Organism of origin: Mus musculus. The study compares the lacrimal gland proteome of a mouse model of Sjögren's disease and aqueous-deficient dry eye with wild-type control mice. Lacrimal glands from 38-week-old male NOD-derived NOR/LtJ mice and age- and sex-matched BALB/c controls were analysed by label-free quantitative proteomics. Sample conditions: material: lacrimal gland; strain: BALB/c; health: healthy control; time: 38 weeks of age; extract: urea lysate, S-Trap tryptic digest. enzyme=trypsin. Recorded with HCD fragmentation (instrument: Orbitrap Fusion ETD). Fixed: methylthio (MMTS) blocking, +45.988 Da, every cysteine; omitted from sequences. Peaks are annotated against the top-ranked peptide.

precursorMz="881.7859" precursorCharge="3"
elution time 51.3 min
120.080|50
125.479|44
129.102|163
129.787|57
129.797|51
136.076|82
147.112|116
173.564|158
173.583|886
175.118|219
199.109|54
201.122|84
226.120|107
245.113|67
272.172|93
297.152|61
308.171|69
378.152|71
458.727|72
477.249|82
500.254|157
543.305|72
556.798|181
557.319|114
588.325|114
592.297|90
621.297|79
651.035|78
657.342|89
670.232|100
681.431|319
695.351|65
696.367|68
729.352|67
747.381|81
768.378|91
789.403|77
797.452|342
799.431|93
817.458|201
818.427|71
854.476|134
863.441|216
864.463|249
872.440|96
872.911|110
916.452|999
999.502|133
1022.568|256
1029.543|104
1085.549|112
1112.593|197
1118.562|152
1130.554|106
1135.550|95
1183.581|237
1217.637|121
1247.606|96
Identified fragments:
y9	916.452
b17++	864.463
y1	175.118
b11	1112.593
b11++	556.798
b10++	500.254
b10	999.502
b5	588.325
internal GPA	226.120
y10	1029.543
y5	477.249
y9++	458.727
internal HIG	308.171
Hits:
- THVHIGEGPAIISNSTIPENVTSGGR (confidence 90%)
Molecular formula: C112H183N35O39
Calculated mass: 2642.3412 Da
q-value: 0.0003
From protein: TBC1 domain family member 4 (Tbc1d4, Q8BYJ6)
Position in protein: 535-560
Protein's organism: Mus musculus
Observed mass: 2642.336 Da